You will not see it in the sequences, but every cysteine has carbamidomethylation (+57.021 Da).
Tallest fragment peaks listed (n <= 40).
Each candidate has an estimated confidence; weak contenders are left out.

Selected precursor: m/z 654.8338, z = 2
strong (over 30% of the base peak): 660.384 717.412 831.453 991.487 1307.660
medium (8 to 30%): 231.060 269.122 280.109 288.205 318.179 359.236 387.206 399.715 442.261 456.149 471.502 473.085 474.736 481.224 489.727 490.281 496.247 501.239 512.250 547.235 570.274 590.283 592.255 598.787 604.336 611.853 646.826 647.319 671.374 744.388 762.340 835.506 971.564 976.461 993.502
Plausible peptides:
1) IGFCNGGLMALR (confident)
Modifications: only the fixed ones
Monoisotopic mass: 1307.6478 Da
Intensity explained: 42%
Bonds covered: 7 of 11
From protein: Bifunctional protein GlmU (glmU, Q577Y2)
Organism: Brucella abortus
Marked peaks: 288.205 -> y2, 318.179 -> b3, 359.236 -> y3, 490.281 -> y4, 496.247 -> y9++, 592.255 -> b5, 660.384 -> y6, 717.412 -> y7, 831.453 -> y8, 991.487 -> y9

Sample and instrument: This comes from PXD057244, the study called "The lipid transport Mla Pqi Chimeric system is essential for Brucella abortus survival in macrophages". This one is from Brucella abortus. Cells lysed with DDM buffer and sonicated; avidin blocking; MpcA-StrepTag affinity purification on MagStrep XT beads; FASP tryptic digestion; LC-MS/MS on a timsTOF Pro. Sample conditions: material: cell lysate; extract: Strep-tag affinity pull-down of MpcA (MagStrep XT beads). Protease used: trypsin. The data come from timsTOF Pro.